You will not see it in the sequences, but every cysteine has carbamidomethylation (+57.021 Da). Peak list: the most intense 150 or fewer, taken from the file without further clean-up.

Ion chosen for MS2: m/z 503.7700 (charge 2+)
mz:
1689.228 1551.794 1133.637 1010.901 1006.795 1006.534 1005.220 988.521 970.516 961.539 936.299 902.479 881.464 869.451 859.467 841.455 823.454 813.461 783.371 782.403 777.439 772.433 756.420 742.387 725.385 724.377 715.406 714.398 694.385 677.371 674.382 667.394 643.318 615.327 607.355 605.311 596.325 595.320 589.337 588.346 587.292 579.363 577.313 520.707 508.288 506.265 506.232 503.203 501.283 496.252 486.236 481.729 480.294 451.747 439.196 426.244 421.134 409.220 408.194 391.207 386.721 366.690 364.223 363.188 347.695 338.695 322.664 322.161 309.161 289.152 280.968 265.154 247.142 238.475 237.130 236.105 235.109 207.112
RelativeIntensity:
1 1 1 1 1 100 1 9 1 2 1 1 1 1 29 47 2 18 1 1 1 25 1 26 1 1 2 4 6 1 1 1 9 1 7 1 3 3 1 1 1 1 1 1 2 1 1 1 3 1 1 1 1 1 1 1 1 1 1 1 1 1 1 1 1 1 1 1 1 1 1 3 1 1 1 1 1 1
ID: FSGK(+86.04)HVVF
Certainty: 90%
Lower-ranked matches: none
Calculated monoisotopic mass: 1005.5284 Da; Mass error: -2.9 ppm; Explained intensity: 80%; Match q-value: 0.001; Protein's organism: Mus musculus; Neutral mass: 1005.525 Da; Specificity: one end was not made by the enzyme; Order not fixed by the main ion series: G3-K4
Peak annotations: 265.154 is y2; 364.223 is y3; 501.283 is y4; 772.433 is y6; 386.721 is y6^2; 859.467 is y7; 235.109 is b2; 643.318 is b5; 322.161 is b5^2; 742.387 is b6; 841.455 is b7; 247.142 is y2-H2O; 724.377 is b6-H2O; 363.188 is b6-NH3^2; 207.112 is a2; 615.327 is a5; 813.461 is a7; 1006.534 is prec; 409.220 is internal GK(+86.04)H; 496.252 is internal SGK(+86.04)H; 508.288 is internal GK(+86.04)HV

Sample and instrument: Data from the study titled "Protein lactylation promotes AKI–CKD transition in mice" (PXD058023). Sampled organism(s): Mus musculus. Sample details: material: kidney. The proteins were cleaved with trypsin. The instrument in this experiment was timsTOF Pro. Peaks come from MaxQuant's processed lists, in which most multiply charged fragments are given as 1+.